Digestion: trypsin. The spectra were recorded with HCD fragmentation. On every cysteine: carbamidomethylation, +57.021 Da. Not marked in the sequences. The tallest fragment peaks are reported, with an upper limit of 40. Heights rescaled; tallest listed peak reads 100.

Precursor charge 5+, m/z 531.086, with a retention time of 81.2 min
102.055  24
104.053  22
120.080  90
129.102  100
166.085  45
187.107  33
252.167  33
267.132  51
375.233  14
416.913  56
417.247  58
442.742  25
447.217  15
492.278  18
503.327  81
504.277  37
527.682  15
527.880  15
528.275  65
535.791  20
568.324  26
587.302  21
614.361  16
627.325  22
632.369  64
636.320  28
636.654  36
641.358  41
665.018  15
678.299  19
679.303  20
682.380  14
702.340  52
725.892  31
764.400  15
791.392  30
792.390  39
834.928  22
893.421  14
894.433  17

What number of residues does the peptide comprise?
Peptide length = 22 residues.

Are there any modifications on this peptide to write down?
No.

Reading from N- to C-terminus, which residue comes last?
Lysine, i.e. K.

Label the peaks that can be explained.
503.327 is y4; 252.167 is y4++; 632.369 is y5 +E; 504.277 is y8++ +DFL; 568.324 is y9++ +K; 416.913 is y10+++ +L; 682.380 is y11++ +D; 725.892 is y12++ +S; 834.928 is y14++ +SM; 528.275 is b4; 641.358 is b5 +I; 442.742 is b7++ +KD; 492.278 is b8++ +V; 535.791 is b9++ +S; 702.340 is b12++ +MSD; 587.302 is b15+++ +LKD; 636.320 is b16+++ +F; 129.102 is y1-H2O; 614.361 is y5-H2O; 527.682 is p-NH3^5; 187.107 is internal VS; 102.055 is Imm-E; 104.053 is Imm-M; 120.080 is Imm-F; 417.247 is y10+++ 13C; 527.880 is p-NH3^5 13C; 636.654 is b16+++ 13C

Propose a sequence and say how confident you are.
1) LREEIKDVSMSDLKDFLESIRK	near certain, 99%

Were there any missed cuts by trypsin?
4, after R2, K6, K14 and R21.